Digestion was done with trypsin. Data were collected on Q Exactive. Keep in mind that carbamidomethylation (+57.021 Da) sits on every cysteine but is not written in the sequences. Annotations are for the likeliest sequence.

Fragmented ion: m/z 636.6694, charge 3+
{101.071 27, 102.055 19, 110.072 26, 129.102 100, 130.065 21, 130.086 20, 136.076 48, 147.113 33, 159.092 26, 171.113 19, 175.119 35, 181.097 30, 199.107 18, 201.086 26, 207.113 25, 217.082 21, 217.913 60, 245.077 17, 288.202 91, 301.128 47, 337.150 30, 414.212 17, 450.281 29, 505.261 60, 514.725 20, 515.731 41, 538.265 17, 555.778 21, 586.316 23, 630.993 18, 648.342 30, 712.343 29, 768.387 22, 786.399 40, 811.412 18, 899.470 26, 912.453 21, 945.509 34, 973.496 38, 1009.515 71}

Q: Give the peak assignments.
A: 147.113 y1 +K | 450.281 y3 +FR | 712.343 y5 +M[Oxidation]D | 811.412 y6 +V | 912.453 y7 +T | 1009.515 y8 +P | 505.261 y8^2+ | 201.086 b2 +EA | 786.399 b7 | 899.470 b8 +L | 129.102 y1-H2O | 130.086 y1-NH3 | 648.342 y5-CH4SO | 945.509 y8-CH4SO | 768.387 b7-H2O | 102.055 a1 | 630.993 parent-NH3^3+ | 101.071 imm Q

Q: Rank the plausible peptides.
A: EALKESQLPTVM[Oxidation]DFRK
P(correct): 0.99
Runners-up: n/a

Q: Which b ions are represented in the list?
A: b2, b7 and b8.

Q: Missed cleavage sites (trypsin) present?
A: Missed cleavage count: 2; located after K4 and R15.

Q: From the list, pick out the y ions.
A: y1, y3, y5, y6, y7 and y8.

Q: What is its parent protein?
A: Apolipoprotein B-100 (APOB, P04114), residues 617 to 632.